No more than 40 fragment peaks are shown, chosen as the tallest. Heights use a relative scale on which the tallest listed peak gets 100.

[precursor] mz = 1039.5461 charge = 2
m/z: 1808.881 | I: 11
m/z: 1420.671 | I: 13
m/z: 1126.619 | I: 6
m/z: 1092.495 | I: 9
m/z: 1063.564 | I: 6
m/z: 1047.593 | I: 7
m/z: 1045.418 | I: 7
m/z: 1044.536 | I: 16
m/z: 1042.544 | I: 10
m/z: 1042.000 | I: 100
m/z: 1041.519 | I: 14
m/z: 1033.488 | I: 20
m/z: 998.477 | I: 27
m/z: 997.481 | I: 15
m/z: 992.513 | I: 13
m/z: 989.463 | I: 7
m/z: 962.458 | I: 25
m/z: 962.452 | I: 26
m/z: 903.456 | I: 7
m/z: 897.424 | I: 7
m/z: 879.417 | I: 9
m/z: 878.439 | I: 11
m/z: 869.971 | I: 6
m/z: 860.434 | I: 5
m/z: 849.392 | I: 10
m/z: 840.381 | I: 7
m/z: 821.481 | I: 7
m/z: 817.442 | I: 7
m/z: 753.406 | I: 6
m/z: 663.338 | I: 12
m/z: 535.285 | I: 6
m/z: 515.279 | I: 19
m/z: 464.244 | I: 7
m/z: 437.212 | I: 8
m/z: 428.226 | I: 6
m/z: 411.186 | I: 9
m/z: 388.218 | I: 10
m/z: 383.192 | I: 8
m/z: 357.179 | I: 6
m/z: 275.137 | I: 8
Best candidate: [-17.0265]-QLDALGGTGGVGFTPHVIEVK (prob. 0.60)
Peaks accounted for:
| m/z | ion |
|---|---|
| 383.192 | a4 |
| 411.186 | b4 |
| 821.481 | y7 |
| 869.971 | y18^2 |
| 1126.619 | y10 |

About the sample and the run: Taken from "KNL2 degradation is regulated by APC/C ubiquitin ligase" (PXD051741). The sample analysed here came from Arabidopsis thaliana. Recorded for this sample: extract: IgG bead affinity purification, in-gel tryptic digest. Digestion of the proteins employed trypsin. These spectra were measured on maXis.